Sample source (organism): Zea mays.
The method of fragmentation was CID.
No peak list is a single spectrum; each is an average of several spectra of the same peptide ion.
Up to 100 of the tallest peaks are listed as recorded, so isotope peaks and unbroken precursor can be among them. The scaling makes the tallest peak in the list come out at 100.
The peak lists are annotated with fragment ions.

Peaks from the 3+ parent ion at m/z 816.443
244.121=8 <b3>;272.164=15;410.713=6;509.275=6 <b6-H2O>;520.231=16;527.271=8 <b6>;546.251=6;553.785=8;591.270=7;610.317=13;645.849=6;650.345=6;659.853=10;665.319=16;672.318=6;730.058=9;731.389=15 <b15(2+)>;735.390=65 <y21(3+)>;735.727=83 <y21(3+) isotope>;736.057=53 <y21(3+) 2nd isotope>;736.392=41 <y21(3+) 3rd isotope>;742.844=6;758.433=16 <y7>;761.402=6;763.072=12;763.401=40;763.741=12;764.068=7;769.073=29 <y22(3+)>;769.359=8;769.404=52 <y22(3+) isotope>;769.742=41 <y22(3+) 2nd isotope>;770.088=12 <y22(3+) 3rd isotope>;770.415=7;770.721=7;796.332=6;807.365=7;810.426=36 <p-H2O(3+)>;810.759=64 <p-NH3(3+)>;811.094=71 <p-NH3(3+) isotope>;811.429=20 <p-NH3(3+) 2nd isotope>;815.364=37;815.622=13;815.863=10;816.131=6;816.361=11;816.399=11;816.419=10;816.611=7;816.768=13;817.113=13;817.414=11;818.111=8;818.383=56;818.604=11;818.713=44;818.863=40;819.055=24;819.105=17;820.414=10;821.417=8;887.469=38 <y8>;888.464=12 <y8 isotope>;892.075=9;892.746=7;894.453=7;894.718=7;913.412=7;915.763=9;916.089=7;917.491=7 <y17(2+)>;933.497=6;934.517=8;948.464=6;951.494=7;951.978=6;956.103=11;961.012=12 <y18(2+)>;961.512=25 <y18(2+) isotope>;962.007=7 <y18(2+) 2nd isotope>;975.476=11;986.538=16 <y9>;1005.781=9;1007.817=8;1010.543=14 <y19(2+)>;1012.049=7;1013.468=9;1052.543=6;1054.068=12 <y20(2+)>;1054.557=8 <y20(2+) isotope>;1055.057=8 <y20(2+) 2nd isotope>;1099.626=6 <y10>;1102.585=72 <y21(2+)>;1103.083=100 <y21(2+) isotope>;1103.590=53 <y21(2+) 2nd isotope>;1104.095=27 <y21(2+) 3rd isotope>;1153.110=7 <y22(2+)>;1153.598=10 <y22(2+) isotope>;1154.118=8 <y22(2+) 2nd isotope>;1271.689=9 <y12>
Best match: AATPSVSNVHVLGDIVEDNIIVGK - 99%
Modifications: none
Molecular formula: C107H179N29O36
Theoretical neutral mass: 2446.3068 Da
Matched intensity: 59%
Residues whose order the peaks leave open: N8-L12, G13-D14, D18-K24